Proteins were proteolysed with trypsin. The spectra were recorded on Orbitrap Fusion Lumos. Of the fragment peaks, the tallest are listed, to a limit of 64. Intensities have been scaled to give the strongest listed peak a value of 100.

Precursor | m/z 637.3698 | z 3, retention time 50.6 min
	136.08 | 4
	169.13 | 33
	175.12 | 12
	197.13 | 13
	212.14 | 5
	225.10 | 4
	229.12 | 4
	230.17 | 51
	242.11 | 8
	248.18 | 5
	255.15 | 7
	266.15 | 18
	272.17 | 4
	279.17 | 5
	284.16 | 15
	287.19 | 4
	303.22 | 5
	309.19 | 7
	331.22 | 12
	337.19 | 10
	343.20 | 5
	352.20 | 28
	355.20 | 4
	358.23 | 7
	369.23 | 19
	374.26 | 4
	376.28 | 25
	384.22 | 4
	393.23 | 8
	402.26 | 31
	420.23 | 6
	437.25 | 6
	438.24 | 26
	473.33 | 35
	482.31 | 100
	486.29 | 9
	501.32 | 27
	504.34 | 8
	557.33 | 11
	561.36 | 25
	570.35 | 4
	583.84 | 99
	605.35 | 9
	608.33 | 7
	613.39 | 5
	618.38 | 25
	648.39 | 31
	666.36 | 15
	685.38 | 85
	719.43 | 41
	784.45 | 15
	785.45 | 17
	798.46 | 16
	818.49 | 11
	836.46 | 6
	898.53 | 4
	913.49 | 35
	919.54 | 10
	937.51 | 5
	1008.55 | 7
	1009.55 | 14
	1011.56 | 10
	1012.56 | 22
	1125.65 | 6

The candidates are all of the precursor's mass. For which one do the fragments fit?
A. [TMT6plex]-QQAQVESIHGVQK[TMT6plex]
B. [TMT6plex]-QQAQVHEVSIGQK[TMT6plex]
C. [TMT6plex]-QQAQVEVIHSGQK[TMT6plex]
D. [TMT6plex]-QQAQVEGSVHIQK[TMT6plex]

Choice C ([TMT6plex]-QQAQVEVIHSGQK[TMT6plex]).

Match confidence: confident, 99%
Fragment matches: 230.17: intact tag, 358.23: b1, 376.28: y1, 384.22: y5-H2O^2, 393.23: y5^2, 437.25: int VIHS, 486.29: b2, 504.34: y2, 557.33: b3, 561.36: y3, 648.39: y4, 784.45: b5, 785.45: y5, 898.53: y6, 913.49: b6, 1012.56: b7, 1125.65: b8